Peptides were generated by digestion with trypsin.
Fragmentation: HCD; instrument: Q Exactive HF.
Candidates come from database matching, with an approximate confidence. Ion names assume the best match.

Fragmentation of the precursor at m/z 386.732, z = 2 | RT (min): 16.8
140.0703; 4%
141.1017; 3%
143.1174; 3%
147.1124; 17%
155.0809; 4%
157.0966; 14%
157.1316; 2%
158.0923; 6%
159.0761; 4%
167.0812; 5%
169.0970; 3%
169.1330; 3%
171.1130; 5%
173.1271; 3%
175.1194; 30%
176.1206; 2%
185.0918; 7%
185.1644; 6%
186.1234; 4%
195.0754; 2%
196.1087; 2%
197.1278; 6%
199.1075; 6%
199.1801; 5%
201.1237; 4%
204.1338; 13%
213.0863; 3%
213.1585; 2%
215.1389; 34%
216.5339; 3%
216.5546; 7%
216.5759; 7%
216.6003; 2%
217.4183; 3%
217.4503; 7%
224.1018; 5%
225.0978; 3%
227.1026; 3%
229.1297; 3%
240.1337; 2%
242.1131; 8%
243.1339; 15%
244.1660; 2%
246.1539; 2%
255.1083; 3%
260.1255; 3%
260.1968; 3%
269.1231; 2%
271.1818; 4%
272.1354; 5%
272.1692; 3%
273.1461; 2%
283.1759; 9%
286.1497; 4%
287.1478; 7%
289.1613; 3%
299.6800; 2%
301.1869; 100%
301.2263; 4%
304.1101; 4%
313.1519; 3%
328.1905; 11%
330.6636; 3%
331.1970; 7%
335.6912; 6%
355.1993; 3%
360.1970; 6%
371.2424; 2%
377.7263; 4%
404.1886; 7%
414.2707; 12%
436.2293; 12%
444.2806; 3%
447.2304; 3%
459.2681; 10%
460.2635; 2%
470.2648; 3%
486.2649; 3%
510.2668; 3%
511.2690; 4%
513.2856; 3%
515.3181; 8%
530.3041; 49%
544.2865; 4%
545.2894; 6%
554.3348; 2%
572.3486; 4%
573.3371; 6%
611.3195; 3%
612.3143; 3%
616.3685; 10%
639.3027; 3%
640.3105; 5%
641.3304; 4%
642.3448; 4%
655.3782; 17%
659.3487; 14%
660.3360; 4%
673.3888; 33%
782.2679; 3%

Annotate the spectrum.
147.1124 [y1], 204.1338 [y2], 301.1869 [y3], 414.2707 [y4], 515.3181 [y5], 616.3685 [y6], 673.3888 [y7], 157.0966 [b2], 186.1234 [y2-H2O], 283.1759 [y3-H2O], 299.6800 [y6-H2O++], 655.3782 [y7-H2O], 328.1905 [y7-H2O++], 240.1337 [b3-H2O], 377.7263 [prec-H2O++], 242.1131 [internal-GTT-H2O], 260.1255 [internal-GTT]

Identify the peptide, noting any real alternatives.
{"VGTTLPGK": 0.99}

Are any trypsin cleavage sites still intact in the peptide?
There are none.

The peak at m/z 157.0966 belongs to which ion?
The signal at m/z 157.0966 corresponds to b2, namely the first 2 residues (VG), charge 1+.

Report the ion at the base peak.
That peak, m/z 301.1869, is y3: the last 3 residues (PGK), charge 1+.